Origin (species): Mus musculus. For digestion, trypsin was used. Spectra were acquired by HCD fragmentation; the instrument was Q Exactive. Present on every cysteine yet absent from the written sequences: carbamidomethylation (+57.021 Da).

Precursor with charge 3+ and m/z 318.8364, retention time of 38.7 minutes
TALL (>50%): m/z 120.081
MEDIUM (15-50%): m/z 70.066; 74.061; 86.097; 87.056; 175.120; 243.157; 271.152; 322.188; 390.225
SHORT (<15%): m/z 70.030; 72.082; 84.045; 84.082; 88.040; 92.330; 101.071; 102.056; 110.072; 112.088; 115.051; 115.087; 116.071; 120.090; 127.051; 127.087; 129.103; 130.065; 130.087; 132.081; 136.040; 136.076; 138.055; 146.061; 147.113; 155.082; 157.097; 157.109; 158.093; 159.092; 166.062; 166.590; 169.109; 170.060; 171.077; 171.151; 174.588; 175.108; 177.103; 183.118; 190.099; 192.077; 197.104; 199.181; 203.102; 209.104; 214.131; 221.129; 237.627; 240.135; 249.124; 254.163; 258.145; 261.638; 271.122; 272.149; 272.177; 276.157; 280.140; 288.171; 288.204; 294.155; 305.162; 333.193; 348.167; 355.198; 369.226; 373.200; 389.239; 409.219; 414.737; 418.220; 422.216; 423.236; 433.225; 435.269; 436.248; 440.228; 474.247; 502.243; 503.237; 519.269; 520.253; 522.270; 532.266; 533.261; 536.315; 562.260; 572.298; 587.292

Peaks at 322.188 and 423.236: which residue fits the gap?
Between the peaks lies a gap of 101.048, matching threonine (T), for which the residue mass is 101.048.

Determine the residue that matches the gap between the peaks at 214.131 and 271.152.
Difference 57.021, in line with glycine (G) (residue mass 57.021).

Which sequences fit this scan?
RGGFNTFR
ID confidence: 99%
Alternative assignments: nothing close

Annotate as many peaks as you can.
175.120 is y1; 322.188 is y2; 423.236 is y3; 214.131 is b2; 271.152 is b3; 418.220 is b4; 532.266 is b5; 157.109 is y1-H2O; 158.093 is y1-NH3; 305.162 is y2-NH3; 519.269 is y4-H2O; 520.253 is y4-NH3; 197.104 is b2-NH3; 243.157 is a3; 390.225 is a4; 74.061 is immonium T; 87.056 is immonium N; 112.088 is immonium R-NH3; 120.081 is immonium F

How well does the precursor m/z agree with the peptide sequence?
theoretical_mz=318.8350; error=+4.4 ppm.